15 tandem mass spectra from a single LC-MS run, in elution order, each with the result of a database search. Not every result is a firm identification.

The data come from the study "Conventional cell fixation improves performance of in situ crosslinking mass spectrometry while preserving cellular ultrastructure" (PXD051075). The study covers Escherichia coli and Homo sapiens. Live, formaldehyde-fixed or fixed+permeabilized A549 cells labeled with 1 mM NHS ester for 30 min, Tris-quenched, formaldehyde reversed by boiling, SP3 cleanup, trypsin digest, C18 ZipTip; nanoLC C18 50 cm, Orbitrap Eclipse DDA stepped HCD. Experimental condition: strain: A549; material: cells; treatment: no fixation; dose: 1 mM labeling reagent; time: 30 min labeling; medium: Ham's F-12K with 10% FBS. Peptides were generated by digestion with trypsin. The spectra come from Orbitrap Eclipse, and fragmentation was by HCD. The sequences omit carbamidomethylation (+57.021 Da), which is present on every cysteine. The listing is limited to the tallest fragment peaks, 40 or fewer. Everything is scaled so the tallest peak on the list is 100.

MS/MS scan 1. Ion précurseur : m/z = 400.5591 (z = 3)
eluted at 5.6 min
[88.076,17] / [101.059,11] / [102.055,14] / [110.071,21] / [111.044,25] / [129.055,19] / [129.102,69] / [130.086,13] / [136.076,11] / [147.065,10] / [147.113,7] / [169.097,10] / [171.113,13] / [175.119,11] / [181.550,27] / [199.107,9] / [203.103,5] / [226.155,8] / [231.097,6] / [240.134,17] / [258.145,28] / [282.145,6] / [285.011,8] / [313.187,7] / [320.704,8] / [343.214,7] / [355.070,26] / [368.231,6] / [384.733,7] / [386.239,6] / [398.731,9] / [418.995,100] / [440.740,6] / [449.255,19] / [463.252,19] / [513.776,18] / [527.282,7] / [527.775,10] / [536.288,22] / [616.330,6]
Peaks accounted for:
Imm-E 102.055
y1-H2O 129.102
y1-NH3 130.086
y1 147.113
b2 226.155
y2-NH3 258.145
b6(2+) 398.731
b7(2+) 463.252
b8(2+) 527.282
y8-NH3(2+) 527.775
y8(2+) 536.288
Call: KPKK(+56.03)EEEQK - about even, 45%; alternatively KPK(+56.03)KEEEQK - about even, 40%
The doubt is over which residue is modified.

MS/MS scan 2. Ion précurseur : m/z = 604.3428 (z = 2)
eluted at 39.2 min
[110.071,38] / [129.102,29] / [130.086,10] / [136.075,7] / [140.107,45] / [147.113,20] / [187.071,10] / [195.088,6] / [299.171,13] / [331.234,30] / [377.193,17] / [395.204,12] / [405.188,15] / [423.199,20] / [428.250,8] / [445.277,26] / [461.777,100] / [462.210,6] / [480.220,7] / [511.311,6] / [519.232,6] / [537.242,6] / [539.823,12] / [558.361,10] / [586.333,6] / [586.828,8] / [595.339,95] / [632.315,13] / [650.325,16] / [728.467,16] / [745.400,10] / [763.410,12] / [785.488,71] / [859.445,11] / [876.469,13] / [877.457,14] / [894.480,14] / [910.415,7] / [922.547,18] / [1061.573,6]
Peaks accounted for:
Imm-H 110.071
y1-H2O 129.102
y1-NH3 130.086
y1 147.113
b2 187.071
int HG 195.088
int NK(+56.03) 299.171
y2 331.234
a4 395.204
b4-H2O 405.188
b4 423.199
y3-NH3 428.250
y3 445.277
y8(2+) 461.777
b5-H2O 462.210
b5 480.220
y9(2+) 511.311
b6-H2O 519.232
b6 537.242
y10(2+) 539.823
y4 558.361
precursor-H2O(2+) 595.339
b7-H2O 632.315
b7 650.325
y6 728.467
b8-H2O 745.400
b8 763.410
y7 785.488
b9-H2O 859.445
b9 877.457
y8 922.547
b10 1061.573
Call: EGVHGGLINK(+56.03)K - highly likely, 90%
Mods: propionylation on K10 | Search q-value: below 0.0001

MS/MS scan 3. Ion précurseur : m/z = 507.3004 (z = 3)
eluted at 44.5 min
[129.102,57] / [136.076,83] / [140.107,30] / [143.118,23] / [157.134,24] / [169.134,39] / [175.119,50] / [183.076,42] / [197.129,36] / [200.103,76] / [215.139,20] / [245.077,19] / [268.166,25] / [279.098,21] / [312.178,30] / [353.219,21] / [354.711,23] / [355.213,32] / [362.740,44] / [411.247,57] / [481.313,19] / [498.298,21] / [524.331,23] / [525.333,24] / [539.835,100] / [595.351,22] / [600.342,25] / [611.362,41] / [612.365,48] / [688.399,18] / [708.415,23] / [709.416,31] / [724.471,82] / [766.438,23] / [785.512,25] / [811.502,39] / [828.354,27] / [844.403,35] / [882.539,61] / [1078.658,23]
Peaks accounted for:
y1-H2O 129.102
b2-NH3 183.076
b2 200.103
int PVA 268.166
y6(2+) 362.740
int PAKK(+56.03) 481.313
y10(2+) 539.835
y11-H2O(2+) 595.351
y6 724.471
y7 811.502
y8 882.539
y10 1078.658
Call: AQLEPVASPAKK(+56.03)PK - less likely, 20%; alternatively AQLEPVASPAK(+56.03)KPK - less likely, 20%
The doubt is over which residue is modified.

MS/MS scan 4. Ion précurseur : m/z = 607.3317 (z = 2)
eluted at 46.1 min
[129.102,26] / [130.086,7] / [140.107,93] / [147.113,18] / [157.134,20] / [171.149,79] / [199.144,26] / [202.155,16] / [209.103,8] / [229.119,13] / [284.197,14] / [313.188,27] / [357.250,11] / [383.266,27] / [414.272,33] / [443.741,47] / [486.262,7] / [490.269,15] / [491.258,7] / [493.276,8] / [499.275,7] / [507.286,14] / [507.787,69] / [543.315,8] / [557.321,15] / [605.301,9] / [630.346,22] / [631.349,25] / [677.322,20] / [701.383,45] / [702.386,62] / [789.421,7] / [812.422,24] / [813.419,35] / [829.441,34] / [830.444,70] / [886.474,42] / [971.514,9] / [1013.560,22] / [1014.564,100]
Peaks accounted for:
y1-H2O 129.102
y1-NH3 130.086
y1 147.113
a1 157.134
y10(2+) 486.262
y10 971.514
Call: K(+56.03)GPGLAVQSGDK via the M+1 peak - about even, 40%

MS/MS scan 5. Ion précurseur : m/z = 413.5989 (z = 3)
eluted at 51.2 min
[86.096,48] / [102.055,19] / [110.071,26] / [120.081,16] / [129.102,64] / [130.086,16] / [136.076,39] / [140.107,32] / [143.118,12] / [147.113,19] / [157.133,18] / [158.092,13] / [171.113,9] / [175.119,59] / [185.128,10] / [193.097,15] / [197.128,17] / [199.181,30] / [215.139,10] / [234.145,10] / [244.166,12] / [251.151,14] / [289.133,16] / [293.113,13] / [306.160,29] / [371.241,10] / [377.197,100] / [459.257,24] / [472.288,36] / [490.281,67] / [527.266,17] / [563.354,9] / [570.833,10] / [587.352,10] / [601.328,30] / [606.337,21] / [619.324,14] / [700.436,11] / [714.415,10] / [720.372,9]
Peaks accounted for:
Imm-L/I 86.096
y1-H2O 129.102
y1-NH3 130.086
a2 143.118
y1 147.113
b2 171.113
y4 459.257
y10(2+) 563.354
y5 587.352
y6 700.436
Call: LGALK(+56.03)LKPNTK - more likely than not, 70%

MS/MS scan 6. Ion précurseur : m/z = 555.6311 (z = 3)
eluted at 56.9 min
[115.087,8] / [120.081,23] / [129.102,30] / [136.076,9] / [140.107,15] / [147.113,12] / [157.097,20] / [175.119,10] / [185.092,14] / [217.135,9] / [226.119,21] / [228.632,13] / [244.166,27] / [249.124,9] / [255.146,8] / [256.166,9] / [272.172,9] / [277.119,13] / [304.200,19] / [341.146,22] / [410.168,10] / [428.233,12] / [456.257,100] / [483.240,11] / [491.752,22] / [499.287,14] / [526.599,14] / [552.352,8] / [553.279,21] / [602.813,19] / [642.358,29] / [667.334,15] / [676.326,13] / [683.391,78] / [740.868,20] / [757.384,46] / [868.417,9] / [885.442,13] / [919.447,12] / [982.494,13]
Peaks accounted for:
int PS-CO 157.097
y1 175.119
int PS 185.092
int PQ 226.119
y4(2+) 228.632
y2-NH3 255.146
b2 256.166
y2 272.172
int PQD 341.146
int KPAM 428.233
y4 456.257
y9-NH3(2+) 483.240
y9(2+) 491.752
b5 552.352
y6 642.358
b6 683.391
y7 757.384
y8-NH3 868.417
y8 885.442
y9 982.494
Call: K(+56.03)AKPAMPQDSVPSPR - about even, 60%; alternatively KAK(+56.03)PAMPQDSVPSPR - less likely, 20%
The doubt is over which residue is modified.

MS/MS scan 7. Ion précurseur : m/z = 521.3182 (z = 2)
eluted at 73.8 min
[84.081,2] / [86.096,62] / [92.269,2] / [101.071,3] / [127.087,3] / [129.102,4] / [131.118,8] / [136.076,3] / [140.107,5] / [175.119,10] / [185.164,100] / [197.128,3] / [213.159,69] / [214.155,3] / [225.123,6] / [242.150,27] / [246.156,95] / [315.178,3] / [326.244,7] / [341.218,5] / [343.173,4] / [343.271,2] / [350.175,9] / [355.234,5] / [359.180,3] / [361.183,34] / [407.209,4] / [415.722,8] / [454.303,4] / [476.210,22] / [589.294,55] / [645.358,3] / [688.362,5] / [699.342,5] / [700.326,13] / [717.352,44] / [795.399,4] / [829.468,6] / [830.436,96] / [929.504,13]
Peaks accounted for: -
Call: no confident match

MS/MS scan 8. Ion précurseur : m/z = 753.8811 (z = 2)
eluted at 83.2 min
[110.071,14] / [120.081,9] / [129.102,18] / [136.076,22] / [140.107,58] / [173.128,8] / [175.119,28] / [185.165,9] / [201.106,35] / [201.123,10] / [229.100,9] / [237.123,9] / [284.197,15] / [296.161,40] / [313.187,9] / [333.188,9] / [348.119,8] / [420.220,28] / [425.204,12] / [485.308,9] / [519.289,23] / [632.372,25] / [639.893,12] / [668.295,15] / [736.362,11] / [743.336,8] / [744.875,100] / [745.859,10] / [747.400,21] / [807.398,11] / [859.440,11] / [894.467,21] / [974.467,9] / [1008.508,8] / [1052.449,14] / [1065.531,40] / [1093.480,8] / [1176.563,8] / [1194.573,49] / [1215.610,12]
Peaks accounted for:
Imm-F 120.081
y1 175.119
b2-NH3 296.161
b2 313.187
y3 333.188
y4 420.220
b3-NH3 425.204
y5 519.289
y6 632.372
b6-NH3 743.336
precursor-H2O(2+) 744.875
y7 747.400
y8 894.467
y9 1008.508
y10 1065.531
y11-H2O 1176.563
y11 1194.573
Call: QK(+56.03)EGNFDIVSGTR - highly likely, 90%
Mods: propionylation on K2 | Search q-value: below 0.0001

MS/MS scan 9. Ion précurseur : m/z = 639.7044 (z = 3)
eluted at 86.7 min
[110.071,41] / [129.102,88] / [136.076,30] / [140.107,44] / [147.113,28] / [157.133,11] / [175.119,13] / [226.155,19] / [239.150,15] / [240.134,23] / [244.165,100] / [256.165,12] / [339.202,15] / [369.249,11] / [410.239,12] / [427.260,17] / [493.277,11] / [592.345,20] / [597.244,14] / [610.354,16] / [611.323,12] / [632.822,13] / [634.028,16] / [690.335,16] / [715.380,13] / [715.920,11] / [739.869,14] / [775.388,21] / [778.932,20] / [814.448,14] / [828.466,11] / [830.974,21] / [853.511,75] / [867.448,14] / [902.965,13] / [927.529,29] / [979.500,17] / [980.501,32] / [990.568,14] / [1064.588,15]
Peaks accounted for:
Imm-H 110.071
y1-H2O 129.102
y1 147.113
y2-H2O 226.155
b2-H2O 239.150
b2-NH3 240.134
y2 244.165
int K(+56.03)A 256.165
int PGK(+56.03) 339.202
int PGK(+56.03)A 410.239
y8(2+) 427.260
int PGK(+56.03)ATV 610.354
precursor-NH3(3+) 634.028
b6 715.380
y13(2+) 715.920
b14-H2O(2+) 778.932
b7 814.448
b15-H2O(2+) 828.466
y15(2+) 830.974
y8 853.511
b8 927.529
y9 990.568
b9 1064.588
Call: KQMVIDVLHPGK(+56.03)ATVPK - highly likely, 85%
Mods: propionylation on K12 | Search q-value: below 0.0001

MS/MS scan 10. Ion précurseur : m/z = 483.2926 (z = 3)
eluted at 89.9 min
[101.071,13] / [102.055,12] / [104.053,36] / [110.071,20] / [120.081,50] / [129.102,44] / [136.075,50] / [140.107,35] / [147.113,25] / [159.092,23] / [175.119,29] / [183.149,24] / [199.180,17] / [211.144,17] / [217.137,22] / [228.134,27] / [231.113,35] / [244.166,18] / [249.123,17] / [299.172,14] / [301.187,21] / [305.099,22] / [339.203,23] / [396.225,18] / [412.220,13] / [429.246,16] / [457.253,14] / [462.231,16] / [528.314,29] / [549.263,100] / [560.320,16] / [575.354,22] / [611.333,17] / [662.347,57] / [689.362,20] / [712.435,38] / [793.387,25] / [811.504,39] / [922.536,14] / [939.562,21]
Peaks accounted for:
a2 101.071
y1-H2O 129.102
y1 147.113
b3 228.134
y2 244.166
b4 299.172
y3 301.187
int PLQ 339.203
b5 396.225
y4-NH3 412.220
y4 429.246
y5 528.314
y10(2+) 575.354
y6 712.435
y7 811.504
y8-NH3 922.536
y8 939.562
Call: AGVAPLQVK(+56.03)VQGPK - highly likely, 90%
Mods: propionylation on K9 | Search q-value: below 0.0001

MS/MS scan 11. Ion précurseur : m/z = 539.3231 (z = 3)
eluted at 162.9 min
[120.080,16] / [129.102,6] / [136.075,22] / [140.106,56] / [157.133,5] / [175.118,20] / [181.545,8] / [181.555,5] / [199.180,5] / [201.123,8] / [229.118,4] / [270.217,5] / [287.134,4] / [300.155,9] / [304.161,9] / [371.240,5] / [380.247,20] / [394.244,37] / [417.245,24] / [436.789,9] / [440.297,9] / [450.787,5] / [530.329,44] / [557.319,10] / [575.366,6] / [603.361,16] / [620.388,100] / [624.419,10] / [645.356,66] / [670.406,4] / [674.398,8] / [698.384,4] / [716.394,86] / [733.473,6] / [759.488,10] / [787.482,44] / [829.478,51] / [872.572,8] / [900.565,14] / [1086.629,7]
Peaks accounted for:
Imm-Y 136.075
y1 175.118
int DL-CO 201.123
int DL 229.118
y2-NH3 287.134
int LAD 300.155
y2 304.161
b6(2+) 394.244
y3 417.245
b4 440.297
b7(2+) 450.787
y4 530.329
a5 575.366
b5 603.361
y5 645.356
y6-H2O 698.384
y6 716.394
a6 759.488
b6 787.482
y7 829.478
a7 872.572
b7 900.565
b9 1086.629
Call: GRLLYK(+56.03)LADLIER - highly likely, 90%
Mods: propionylation on K6 | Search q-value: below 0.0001

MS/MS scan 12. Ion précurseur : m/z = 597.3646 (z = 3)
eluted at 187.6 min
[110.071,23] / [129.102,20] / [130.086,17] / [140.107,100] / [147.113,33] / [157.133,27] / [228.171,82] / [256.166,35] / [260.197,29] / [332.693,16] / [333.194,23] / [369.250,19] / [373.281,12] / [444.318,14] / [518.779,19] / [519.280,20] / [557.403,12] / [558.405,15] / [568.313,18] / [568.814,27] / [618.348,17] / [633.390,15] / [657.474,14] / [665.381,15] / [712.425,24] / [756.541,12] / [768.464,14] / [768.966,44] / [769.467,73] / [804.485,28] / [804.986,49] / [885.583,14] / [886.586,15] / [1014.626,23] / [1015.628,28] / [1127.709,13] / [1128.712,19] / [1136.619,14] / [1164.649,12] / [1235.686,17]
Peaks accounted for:
Imm-H 110.071
y1-H2O 129.102
y1-NH3 130.086
y1 147.113
a1 157.133
a2 228.171
b2 256.166
y2 260.197
b6(2+) 332.693
b3 369.250
y3 373.281
y4 444.318
y5 557.403
b12-NH3(2+) 665.381
Call: K(+56.03)ALTGHLEEVVLALLK - highly likely, 85%
Mods: propionylation on K1 | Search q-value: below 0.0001

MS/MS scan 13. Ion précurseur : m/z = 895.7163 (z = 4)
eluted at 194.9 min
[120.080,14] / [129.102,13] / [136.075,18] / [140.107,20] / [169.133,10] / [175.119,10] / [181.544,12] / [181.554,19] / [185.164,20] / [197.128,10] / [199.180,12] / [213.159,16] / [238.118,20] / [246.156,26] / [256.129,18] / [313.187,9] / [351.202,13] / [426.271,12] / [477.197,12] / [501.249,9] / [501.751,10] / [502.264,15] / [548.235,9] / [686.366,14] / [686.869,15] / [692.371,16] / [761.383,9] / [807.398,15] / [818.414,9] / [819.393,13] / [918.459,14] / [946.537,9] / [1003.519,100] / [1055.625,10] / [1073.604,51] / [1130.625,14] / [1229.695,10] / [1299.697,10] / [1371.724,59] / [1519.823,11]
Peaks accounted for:
Imm-F 120.080
Imm-Y 136.075
int VP-CO 169.133
y1 175.119
a2 185.164
int VP 197.128
b2 213.159
int PAS-H2O 238.118
y2 246.156
int PAS 256.129
int PTYD 477.197
y9(2+) 502.264
int PTYDA 548.235
y13(2+) 686.366
y13(2+) M+1 686.869
y6 692.371
y7 807.398
y9 1003.519
y13 1371.724
Call: VLPTYDASK(+56.03)VTASGPGLSSYGVPASLPVDFAIDAR via the M+2 peak - about even, 40%

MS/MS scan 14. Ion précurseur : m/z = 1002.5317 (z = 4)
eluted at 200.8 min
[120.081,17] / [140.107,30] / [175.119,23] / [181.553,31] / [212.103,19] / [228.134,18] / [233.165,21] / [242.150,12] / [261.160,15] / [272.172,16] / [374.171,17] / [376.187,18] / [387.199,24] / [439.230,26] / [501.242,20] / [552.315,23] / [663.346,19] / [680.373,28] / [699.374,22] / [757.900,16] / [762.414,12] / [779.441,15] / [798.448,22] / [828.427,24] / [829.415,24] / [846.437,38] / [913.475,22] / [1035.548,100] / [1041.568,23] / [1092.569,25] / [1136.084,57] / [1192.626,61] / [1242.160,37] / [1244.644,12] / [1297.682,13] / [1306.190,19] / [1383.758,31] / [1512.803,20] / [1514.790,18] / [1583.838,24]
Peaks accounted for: -
Call: no confident match

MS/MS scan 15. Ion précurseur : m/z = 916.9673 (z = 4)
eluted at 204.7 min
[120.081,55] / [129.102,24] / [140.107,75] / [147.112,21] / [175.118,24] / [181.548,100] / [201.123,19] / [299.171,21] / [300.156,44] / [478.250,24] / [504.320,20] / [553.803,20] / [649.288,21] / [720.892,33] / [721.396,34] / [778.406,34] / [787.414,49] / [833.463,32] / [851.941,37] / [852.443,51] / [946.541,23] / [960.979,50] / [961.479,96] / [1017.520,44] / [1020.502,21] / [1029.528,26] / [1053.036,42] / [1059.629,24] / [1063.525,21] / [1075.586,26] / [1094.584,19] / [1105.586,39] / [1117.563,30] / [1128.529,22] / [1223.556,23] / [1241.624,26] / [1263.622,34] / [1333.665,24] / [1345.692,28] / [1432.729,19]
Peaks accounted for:
Imm-F 120.081
y1-H2O 129.102
y1 147.112
int AVQ 299.171
int EAV 300.156
y12(2+) 720.892
y12(2+) M+1 721.396
y13(2+) 778.406
y14(2+) 851.941
y14(2+) M+1 852.443
y16(2+) 960.979
y16(2+) M+1 961.479
y17(2+) 1017.520
b10 1020.502
y8 1029.528
y18(2+) 1053.036
b13 1333.665
b14 1432.729
Call: GIGTVTFEQSIEAVQAISMFN(+0.98)GQLLFDRPMHVK - highly likely, 90%
Mods: deamidation on N21